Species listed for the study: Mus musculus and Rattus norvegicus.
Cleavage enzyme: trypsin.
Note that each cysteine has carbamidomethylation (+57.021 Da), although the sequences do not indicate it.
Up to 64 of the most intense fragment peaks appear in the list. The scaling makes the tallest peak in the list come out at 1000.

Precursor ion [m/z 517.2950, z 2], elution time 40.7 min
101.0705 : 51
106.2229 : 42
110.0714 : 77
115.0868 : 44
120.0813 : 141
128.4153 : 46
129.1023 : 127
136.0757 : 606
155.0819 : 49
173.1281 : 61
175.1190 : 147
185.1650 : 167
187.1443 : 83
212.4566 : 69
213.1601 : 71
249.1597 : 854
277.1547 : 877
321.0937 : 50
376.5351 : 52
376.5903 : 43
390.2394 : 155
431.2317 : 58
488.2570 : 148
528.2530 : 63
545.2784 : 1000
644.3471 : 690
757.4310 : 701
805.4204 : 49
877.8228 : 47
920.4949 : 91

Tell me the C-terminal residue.
R, that is, arginine.

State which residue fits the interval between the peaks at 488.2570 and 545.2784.
The gap equals 57.0214 and corresponds to glycine (G), which has a residue mass of 57.0215.

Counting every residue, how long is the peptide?
Number of residues: 10.

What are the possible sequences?
* LYLVGGAQGR: 0.99

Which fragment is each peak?
175.1190 is y1; 431.2317 is y4; 488.2570 is y5; 545.2784 is y6; 644.3471 is y7; 757.4310 is y8; 920.4949 is y9; 277.1547 is b2; 390.2394 is b3; 528.2530 is y6-NH3; 249.1597 is a2; 185.1650 is int LV-CO; 213.1601 is int LV; 101.0705 is imm. Q; 136.0757 is imm. Y